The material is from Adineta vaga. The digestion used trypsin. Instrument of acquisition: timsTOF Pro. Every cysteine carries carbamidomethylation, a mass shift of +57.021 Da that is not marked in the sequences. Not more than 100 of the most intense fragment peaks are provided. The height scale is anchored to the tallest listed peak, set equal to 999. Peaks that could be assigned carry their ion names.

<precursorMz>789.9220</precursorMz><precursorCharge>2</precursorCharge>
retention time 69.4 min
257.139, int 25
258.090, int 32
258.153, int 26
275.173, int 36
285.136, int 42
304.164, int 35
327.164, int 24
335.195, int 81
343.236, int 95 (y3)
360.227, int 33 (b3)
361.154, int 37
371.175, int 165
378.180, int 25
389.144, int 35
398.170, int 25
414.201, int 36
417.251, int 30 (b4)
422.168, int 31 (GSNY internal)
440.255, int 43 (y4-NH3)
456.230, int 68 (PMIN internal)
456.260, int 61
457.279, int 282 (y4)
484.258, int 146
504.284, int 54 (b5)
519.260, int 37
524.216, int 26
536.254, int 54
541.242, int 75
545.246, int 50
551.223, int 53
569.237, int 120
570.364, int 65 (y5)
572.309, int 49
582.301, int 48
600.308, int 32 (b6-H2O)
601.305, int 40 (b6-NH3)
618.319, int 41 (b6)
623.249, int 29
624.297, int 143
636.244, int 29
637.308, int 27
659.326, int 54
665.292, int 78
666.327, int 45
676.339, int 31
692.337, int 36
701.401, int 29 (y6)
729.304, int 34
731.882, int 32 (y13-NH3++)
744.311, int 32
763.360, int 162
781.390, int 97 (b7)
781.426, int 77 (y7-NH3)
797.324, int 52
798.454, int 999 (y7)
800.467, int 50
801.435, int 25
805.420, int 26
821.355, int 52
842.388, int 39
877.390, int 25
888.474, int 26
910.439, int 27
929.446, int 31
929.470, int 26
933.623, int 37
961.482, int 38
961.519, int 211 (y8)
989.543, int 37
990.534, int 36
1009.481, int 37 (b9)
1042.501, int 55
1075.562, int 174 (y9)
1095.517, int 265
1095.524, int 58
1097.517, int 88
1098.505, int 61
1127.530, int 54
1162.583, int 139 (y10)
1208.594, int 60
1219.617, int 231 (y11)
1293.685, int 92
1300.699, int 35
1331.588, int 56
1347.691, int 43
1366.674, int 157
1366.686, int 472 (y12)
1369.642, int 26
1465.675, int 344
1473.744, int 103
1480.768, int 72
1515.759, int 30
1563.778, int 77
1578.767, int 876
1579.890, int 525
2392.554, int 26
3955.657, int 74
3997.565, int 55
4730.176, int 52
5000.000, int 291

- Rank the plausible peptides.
  - VLFGSNYPMINPVK, probability 99%

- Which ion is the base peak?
  At m/z 798.454: y7, corresponding to the last 7 residues (PMINPVK), charge 1+.